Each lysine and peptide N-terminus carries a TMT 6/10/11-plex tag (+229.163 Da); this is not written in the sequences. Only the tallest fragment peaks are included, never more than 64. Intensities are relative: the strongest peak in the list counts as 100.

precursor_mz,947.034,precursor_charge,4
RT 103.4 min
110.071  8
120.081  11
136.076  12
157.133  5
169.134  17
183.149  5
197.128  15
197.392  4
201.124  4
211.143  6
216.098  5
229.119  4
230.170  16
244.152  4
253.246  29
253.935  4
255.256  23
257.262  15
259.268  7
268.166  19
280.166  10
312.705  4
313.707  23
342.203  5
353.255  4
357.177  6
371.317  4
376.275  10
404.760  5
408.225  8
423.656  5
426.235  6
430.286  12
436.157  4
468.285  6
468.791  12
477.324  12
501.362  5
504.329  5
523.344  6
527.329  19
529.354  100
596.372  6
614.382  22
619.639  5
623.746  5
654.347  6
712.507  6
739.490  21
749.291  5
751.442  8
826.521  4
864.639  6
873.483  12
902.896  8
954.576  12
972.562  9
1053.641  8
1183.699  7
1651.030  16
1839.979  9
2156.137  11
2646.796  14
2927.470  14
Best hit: SLVPLSQVELLLPVAIGDYSDFFTSLHHTK
Confidence: 90%
PTMs: only the fixed ones
Formula: C171[13C]8H280N38[15N]2O49
Calculated monoisotopic mass: 3784.0857 Da
Backbone bonds with an ion: 10 of 29
Taxon: Pisum sativum
What each peak is:
- b3, 529.354
- y3, 614.382
- b5, 739.490
- int PVA, 268.166
- intact tag, 230.170
- b7, 954.576
- b2, 430.286
- immonium Y, 136.076
- y2, 477.324
- immonium F, 120.081
- y1, 376.275
- y4, 751.442
- b8, 1053.641
- immonium H, 110.071
- int QVE, 357.177
- int PLSQVE, 654.347
- int PLSQ, 426.235
- y3-H2O, 596.372
- int VEL, 342.203
- a3, 501.362
- b6, 826.521

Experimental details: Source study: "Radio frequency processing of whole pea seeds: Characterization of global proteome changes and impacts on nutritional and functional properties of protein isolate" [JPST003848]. This sample is of Lathyrus oleraceus subsp. oleraceus origin. Conditions of this sample: material: seed protein isolate. Digestion of the proteins employed trypsin. The peptides were measured on Q Exactive.